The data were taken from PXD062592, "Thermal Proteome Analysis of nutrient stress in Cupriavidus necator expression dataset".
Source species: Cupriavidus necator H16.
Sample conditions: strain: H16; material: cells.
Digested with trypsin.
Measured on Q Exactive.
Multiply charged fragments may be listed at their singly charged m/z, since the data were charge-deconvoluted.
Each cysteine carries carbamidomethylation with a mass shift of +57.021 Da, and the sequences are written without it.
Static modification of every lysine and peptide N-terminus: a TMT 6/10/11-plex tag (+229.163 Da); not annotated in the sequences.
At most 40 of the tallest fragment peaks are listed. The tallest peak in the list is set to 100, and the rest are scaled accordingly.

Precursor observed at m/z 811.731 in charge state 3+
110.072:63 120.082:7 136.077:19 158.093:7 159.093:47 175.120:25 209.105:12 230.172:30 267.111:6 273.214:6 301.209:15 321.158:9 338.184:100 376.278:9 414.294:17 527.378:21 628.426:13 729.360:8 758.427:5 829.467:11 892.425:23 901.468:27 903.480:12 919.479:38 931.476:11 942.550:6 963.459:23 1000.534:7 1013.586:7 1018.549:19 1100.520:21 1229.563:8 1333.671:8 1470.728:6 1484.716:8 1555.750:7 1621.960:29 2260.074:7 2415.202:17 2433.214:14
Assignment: no confident match